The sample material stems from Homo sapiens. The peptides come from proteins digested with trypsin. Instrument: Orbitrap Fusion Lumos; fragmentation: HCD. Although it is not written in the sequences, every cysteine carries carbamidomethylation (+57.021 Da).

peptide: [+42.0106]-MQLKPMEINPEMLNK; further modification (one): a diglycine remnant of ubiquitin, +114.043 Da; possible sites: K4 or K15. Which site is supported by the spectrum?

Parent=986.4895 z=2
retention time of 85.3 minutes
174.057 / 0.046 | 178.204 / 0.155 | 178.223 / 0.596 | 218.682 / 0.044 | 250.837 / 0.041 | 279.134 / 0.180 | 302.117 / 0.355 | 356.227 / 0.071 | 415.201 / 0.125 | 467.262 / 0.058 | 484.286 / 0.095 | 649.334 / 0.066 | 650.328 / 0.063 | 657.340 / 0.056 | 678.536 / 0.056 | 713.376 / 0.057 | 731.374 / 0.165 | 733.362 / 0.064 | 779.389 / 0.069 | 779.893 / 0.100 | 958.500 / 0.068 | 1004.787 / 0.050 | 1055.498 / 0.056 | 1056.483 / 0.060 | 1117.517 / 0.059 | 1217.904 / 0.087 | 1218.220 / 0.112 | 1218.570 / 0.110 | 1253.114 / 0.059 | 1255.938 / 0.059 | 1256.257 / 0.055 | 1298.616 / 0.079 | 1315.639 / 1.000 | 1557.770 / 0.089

The position is K4, as in [+42.0106]-MQLK[+114.0429]PMEINPEMLNK. Fits K4, not K15: y6 at 731.374, y10 at 1218.570 and y11 at 1315.639.

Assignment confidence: 0.99
Fragment assignments: 731.374 (y6), 958.500 (y8), 1218.570 (y10), 1315.639 (y11), 1557.770 (y12), 779.389 (y12(2+)), 174.057 (b1), 302.117 (b2), 415.201 (b3), 657.340 (b4), 356.227 (y3-H2O), 1298.616 (y11-NH3), 484.286 (internal QLK[+114.0429]), 779.893 (y12(2+) isotope)